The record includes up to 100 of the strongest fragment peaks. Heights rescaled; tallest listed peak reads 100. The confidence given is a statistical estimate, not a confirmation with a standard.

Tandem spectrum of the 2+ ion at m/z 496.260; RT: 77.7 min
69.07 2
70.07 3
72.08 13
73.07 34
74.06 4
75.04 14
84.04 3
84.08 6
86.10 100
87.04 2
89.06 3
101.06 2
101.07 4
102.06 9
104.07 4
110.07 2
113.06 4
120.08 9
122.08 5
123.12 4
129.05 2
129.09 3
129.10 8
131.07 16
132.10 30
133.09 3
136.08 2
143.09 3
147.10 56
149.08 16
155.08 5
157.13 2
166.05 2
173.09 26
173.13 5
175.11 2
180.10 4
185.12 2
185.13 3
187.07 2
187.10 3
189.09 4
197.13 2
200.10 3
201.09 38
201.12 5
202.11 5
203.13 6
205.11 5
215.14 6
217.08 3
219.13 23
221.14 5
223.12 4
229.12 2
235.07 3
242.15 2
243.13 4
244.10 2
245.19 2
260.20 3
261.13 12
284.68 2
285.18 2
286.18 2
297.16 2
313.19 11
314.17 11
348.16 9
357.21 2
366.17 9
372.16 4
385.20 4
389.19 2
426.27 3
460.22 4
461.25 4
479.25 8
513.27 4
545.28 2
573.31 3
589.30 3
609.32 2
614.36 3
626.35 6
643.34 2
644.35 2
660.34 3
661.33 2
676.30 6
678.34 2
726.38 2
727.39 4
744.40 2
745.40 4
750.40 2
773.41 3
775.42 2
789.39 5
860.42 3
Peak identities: 132.10 y1 | 219.13 y2 | 366.17 y3 | 479.25 y4 | 678.34 y6 | 201.09 b2 | 314.17 b3 | 385.20 b4 | 513.27 b5 | 626.35 b6 | 860.42 b8 | 201.12 y2-H2O | 348.16 y3-H2O | 461.25 y4-H2O | 589.30 y5-H2O | 660.34 y6-H2O | 609.32 b6-NH3 | 173.09 a2 | 286.18 a3 | 357.21 a4 | 157.13 internal-IA-CO | 185.13 internal-IA | 200.10 internal-AQ | 215.14 internal-EI-CO | 235.07 internal-M[+15.9949]S | 242.15 internal-QL | 243.13 internal-EI | 261.13 internal-LM[+15.9949] | 313.19 internal-IAQ | 389.19 internal-QLM[+15.9949] | 426.27 internal-IAQL | 460.22 internal-AQLM[+15.9949] | 84.04 E-H2O immonium | 86.10 L/I immonium | 101.07 Q immonium | 102.06 E immonium
Leading candidate: AEIAQLM[+15.9949]SL
Match confidence: 0.99
Mods: oxidation on M7
Elemental formula: C42H74N10O15S
Calculated monoisotopic mass: 990.5056 Da
Intensity explained: 52%
Cleavages seen: 7 of 8
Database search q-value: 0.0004
Neutral mass: 990.505 Da

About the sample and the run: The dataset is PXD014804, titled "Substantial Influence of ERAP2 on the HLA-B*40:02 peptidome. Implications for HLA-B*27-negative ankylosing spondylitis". Sample from Homo sapiens. The study asks how the aminopeptidase ERAP2 shapes the peptide repertoire presented by HLA-B*40:02, an MHC class I allele linked to ankylosing spondylitis. HLA-B*40:02-bound peptides from wild-type and CRISPR ERAP2-knockout C1R-B*40:02 transfectant cells were compared by label-free quantitative LC-MS/MS, with three independent preparations per cell line. Recorded for this sample: strain: HMy2.C1R transfected with HLA-B*40:02; material: B lymphoblastoid cells; extract: HLA class I-bound peptides (W6/32 immunoaffinity, acid elution). No protease was added before measurement. The instrument in this experiment was Q Exactive; ions were fragmented by HCD.